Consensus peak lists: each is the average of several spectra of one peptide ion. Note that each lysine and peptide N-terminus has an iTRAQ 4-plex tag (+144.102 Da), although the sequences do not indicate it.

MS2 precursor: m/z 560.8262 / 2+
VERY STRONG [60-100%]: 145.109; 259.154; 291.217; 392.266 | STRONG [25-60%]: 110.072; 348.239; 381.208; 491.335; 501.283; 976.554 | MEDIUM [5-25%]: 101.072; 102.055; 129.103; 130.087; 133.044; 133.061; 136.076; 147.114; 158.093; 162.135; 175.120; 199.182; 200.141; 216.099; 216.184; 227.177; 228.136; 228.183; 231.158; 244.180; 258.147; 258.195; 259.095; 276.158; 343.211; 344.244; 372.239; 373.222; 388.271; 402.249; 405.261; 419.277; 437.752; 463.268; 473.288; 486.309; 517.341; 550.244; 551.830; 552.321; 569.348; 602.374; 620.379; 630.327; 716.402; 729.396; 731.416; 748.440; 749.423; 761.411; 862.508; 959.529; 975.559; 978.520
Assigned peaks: y1 +K = 291.22, y2 +T = 392.27, y3 +V = 491.34, y4 +E = 620.38, y5 +E = 749.42, y6 +L = 862.51, b1 +N = 259.15, b2 +L = 372.24, b3 +E = 501.28, b4 +E = 630.33, b5 +V = 729.40, y4-H2O = 602.37, y5-H2O = 731.42, a1 = 231.16, a2 = 344.24, a3 = 473.29, p-H2O++ = 551.83, p-NH3++ = 552.32, internal EE = 259.10, imm. E = 102.06, tag ion = 145.11
Best match: NLEEVTK
Conf.: 0.99
Other contenders: nothing close
Modified residues: only the fixed ones
Formula: C43[13C]6H85N11[15N]2O16
Calculated mass: 1119.6379 Da
Order taken from the database: none

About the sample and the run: Source species: Plasmodium falciparum. Fragmentation mode: HCD.